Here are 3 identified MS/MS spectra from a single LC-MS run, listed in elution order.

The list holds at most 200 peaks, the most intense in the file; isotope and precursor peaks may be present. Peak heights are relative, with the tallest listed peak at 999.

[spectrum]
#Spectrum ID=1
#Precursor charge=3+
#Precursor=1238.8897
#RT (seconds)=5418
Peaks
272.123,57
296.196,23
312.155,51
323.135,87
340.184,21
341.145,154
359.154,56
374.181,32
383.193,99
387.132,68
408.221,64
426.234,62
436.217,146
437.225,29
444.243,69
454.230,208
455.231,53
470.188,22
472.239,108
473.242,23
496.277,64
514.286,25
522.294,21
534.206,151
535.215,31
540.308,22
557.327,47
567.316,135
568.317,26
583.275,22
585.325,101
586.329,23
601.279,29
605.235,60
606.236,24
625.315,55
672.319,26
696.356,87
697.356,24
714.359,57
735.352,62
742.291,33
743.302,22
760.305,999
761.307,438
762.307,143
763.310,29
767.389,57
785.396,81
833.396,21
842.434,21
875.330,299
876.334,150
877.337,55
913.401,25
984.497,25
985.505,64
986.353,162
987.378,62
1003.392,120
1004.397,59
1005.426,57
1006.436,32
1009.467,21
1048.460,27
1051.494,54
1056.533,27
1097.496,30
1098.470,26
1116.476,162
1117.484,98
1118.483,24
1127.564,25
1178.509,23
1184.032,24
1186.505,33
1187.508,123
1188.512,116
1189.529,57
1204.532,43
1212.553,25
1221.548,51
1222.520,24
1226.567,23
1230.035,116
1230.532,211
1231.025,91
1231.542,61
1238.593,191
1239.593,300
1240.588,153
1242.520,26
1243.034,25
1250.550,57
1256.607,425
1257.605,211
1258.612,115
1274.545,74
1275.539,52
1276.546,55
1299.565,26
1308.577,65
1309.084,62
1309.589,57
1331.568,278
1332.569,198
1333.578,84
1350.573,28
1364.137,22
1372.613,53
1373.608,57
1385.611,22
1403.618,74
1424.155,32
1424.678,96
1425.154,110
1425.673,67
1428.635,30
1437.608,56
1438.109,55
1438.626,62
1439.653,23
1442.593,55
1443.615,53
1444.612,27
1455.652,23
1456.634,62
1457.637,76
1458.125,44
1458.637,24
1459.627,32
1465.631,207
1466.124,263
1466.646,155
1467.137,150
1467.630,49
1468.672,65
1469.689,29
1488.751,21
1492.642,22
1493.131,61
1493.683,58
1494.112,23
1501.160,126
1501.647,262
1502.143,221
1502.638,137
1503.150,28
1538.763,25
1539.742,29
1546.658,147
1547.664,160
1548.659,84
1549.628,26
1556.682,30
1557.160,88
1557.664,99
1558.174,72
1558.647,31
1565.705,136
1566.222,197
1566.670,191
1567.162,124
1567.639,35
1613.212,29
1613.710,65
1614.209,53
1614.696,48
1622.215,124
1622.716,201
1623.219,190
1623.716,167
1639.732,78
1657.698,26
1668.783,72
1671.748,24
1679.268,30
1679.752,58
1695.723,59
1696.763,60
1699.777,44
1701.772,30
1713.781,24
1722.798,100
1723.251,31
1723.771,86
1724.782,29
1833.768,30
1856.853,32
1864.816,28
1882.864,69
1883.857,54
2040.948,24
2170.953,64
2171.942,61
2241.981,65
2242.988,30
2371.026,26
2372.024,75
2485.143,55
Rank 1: EAASLLEAGEERPGEQSQGTQSQGSALQDPEC(cam)FAH
Assignment confidence: 99%
Bond coverage: 23 of 34
Peaks accounted for: y6 760.305; y6 M+1 761.307; b12 1256.607; y7 875.330; y12 1331.568; y27++ M+1 1466.124; b12 M+1 1257.605; y23++ M+1 1230.532; b5-H2O 454.230; y27++ 1465.631; y30++ M+1 1622.716; y12 M+1 1332.569; y30++ M+2 1623.219; y30++ M+3 1623.716; y9 1116.476; y8-NH3 986.353; y14 M+1 1547.664; b4-H2O 341.145; y4 534.206; y7 M+1 876.334; y14 1546.658; y6 M+2 762.307; b6-H2O 567.316; y28++ 1501.160; y30++ 1622.215; y10 1187.508; y8 1003.392; y23++ 1230.035; y10 M+1 1188.512; b12 M+2 1258.612; b5 472.239; b6 585.325; y29-NH3++ M+1 1557.664; y9 M+1 1117.484; y23++ M+2 1231.025; y29-NH3++ 1557.160; b7-H2O 696.356; y12 M+2 1333.578; y14 M+2 1548.659; b8 785.396; y11 1274.545; y29-NH3++ M+2 1558.174; a5 444.243; b18 1882.864; int PEC(cam) 387.132; y30-NH3++ 1613.710; y27-H2O++ 1456.634; y28-NH3++ M+1 1493.131; int PEC(cam)FA 605.235; y8 M+1 1004.397; b8-H2O 767.389; b3 272.123; b7 714.359; b4 359.154; y13-NH3 1442.593; y7 M+2 877.337; y11 M+2 1276.546; b18 M+1 1883.857; b5-H2O M+1 455.231; y30-NH3++ M+1 1614.209; y25++ 1372.613; y11 M+1 1275.539; a6 557.327; y6-H2O 742.291; y13 1459.627; y3 374.181; y29-H2O++ 1556.682; y6 M+3 763.310; y30-H2O++ 1613.212; b15 1539.742; y9-H2O 1098.470; y15-NH3 1657.698; y24-NH3++ 1299.565; b6-H2O M+1 568.317; b24-NH3++ 1212.553; y9 M+2 1118.483; b23-NH3++ 1184.032; int PEC(cam)FA M+1 606.236; b7-H2O M+1 697.356; y32-NH3++ 1713.781; b20 2040.948; b6 M+1 586.329; b5 M+1 473.242; y28-NH3++ 1492.642; int QDPE 470.188; b9 842.434

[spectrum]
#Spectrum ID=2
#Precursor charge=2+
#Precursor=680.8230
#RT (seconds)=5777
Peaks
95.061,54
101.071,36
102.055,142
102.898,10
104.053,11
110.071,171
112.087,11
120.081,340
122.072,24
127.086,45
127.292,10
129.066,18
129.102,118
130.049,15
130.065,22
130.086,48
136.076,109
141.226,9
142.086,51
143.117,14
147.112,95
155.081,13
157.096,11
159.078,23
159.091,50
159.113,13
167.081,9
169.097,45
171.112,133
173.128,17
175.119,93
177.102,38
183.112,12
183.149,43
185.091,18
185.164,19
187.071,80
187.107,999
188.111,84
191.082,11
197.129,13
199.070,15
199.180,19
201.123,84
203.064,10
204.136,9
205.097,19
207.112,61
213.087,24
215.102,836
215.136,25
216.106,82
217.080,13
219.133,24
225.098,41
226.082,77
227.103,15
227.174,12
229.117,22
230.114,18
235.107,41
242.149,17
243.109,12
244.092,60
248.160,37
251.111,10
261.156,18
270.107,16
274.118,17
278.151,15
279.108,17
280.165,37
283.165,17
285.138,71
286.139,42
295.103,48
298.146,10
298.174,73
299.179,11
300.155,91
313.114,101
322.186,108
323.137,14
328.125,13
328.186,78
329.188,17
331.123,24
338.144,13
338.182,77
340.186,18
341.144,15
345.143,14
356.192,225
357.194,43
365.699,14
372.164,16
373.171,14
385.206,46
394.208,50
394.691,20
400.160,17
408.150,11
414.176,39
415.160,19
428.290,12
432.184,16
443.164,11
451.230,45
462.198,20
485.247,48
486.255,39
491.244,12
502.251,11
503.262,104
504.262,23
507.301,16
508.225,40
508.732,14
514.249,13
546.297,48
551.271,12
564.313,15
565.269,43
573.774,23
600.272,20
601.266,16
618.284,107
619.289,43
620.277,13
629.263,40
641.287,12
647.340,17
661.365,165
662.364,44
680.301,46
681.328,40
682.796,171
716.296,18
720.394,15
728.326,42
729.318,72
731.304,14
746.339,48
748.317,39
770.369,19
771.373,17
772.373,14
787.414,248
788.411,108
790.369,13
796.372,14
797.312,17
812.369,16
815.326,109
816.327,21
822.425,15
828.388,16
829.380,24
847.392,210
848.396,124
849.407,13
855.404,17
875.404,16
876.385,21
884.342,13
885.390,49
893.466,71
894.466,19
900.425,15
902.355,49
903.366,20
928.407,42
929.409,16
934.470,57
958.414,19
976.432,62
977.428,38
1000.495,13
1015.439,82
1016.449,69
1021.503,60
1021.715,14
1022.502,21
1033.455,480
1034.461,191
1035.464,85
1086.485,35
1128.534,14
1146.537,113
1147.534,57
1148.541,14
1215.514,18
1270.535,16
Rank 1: DVLGETQDFHSL
Assignment confidence: 99%
Bond coverage: 9 of 11
Peaks accounted for: a2 187.107; b2 215.102; y9 1033.455; F immonium 120.081; y3 356.192; y7 847.392; y9 M+1 1034.461; H immonium 110.071; E immonium 102.055; int LG 171.112; y7 M+1 848.396; y10 1146.537; y5 618.284; y4 503.262; int LGE 300.155; y9 M+2 1035.464; y2-H2O 201.123; a2 M+1 188.111; y9-H2O 1015.439; b2 M+1 216.106; int GE 187.071; b3 328.186; y3-H2O 338.182; y6-NH3 729.318; y9-H2O M+1 1016.449; y8 976.432; int QD 244.092; y10 M+1 1147.534; y4-H2O 485.247; y6 746.339; b4 385.206; y5 M+1 619.289; y3 M+1 357.194; int HS 225.098; y9-H2O++ 508.225; a5 486.255; y8 M+1 977.428; Q immonium 101.071; y7-H2O 829.380; y2 219.133; y4 M+1 504.262; int GE-CO 159.078; y10++ 573.774; y5-H2O 600.272; y8-H2O 958.414; int TQ 230.114; int DFH 400.160; b3 M+1 329.188; int FHS 372.164; y10-H2O 1128.534; int LG-CO 143.117; y10 M+2 1148.541; b5 514.249; y7 M+2 849.407

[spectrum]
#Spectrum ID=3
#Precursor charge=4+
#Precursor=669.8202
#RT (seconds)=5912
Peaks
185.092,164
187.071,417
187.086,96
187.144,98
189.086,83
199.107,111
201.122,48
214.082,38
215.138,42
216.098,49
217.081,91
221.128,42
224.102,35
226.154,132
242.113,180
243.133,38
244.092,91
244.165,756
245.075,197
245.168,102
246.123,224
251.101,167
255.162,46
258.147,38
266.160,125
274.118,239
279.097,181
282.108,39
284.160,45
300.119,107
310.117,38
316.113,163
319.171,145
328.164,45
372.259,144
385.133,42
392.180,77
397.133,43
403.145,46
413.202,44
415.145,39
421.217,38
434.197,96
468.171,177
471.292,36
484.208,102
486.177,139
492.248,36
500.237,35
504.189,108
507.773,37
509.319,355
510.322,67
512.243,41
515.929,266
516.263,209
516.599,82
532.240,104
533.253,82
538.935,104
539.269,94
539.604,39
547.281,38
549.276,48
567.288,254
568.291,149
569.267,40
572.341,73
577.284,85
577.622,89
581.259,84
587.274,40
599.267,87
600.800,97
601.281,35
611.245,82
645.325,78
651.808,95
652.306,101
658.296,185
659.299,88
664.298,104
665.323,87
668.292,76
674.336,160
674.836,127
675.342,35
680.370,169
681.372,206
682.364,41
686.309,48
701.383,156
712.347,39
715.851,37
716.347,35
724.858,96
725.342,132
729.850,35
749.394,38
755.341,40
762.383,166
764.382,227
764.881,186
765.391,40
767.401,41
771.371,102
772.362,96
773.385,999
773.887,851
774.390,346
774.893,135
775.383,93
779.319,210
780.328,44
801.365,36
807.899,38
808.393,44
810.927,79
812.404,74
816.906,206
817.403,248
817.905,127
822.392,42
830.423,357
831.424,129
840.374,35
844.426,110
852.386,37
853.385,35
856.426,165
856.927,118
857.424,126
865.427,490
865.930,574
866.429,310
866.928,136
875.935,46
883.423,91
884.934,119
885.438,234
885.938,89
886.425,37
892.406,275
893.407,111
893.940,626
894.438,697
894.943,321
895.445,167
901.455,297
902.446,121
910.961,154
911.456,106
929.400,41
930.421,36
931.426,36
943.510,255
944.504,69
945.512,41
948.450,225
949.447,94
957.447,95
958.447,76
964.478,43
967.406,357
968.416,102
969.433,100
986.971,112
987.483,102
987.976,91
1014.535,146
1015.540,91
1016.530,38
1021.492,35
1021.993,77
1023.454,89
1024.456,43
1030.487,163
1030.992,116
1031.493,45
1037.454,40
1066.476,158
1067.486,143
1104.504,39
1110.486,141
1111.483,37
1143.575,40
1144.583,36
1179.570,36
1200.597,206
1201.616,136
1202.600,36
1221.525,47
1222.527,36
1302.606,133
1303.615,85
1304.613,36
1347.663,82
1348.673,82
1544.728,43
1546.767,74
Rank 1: ADESTISWGPSPTFGELGYGDHKPK
Assignment confidence: 99%
Bond coverage: 21 of 24
Peaks accounted for: y14++ 773.385; y14++ M+1 773.887; y2 244.165; y17++ M+1 894.438; y17++ 893.940; y16++ M+1 865.930; y16++ 865.427; b2 187.071; y4 509.319; y14++ M+2 774.390; y17++ M+2 894.943; y16++ M+2 866.429; y8 901.455; y14+++ 515.929; y15++ M+1 817.403; int SW 274.118; y17-H2O++ M+1 885.438; y14-H2O++ 764.382; int SW-CO 246.123; y14+++ M+1 516.263; y15++ 816.906; y6 681.372; y11 1200.597; int DE 245.075; y14-H2O++ M+1 764.881; int GPS 242.113; y17++ M+3 895.445; y16-H2O++ 856.426; int PS 185.092; b3 316.113; y19++ 1030.487; y12++ 674.336; y9 1014.535; y3 372.259; b5-H2O 486.177; y16++ M+3 866.928; y14++ M+3 774.893; y2-H2O 226.154; y15++ M+2 817.905; y12++ M+1 674.836; y16-H2O++ M+2 857.424; int HK 266.160; y17-H2O++ 884.934; y16-H2O++ M+1 856.927; y19++ M+1 1030.992; y18++ 986.971; int PT 199.107; y7 844.426; b5 504.189; int PTFGE 532.240; y2 M+1 245.168; int TI-CO 187.144; y11++ 600.800; y13++ 724.858; y9 M+1 1015.540; int ES 217.081; y16+++ M+1 577.622; y17-H2O++ M+2 885.938; p-H2O++++ 665.323; b6-H2O 599.267; y16+++ 577.284; int ST 189.086; y12 1347.663; y12 M+1 1348.673; y14+++ M+2 516.599; int PTFGEL 645.325; y19-NH3++ 1021.993; y4 M+1 510.322; int IS 201.122; y4++ 255.162; b4 403.145; y19++ M+2 1031.493; y15-NH3++ 808.393; b4-H2O 385.133; int TI 215.138; b9-H2O 929.400; y10 1143.575; y15-H2O++ 807.899; int EL 243.133; y13-H2O++ 715.851; y9++ 507.773; y10 M+1 1144.583; y12++ M+2 675.342; y19-H2O++ 1021.492; y13-H2O++ M+1 716.347; int GPS-H2O 224.102
Likely co-fragmented peptide: HSLTQISQSMLDLC(cam)DEK, charge 3, m/z 668.98; its peaks: b5 567.288; y5 664.298; b6 680.370; b7 767.401; y6 779.319; y7 892.406

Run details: Taxonomy: Homo sapiens. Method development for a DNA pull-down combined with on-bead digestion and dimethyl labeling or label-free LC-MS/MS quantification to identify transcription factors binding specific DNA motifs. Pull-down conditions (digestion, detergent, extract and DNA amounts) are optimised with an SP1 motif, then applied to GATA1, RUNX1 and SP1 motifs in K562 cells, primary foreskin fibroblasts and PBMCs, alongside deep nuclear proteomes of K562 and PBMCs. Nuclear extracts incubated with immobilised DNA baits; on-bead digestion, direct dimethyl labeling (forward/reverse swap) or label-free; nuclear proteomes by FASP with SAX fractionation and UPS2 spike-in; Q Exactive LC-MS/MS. Sample details: strain: K562; treatment: none (nuclear proteome); extract: nuclear extract, FASP digest; method: label-free, SAX fractionation; fraction: SAX pH 3. The fragments were produced by HCD.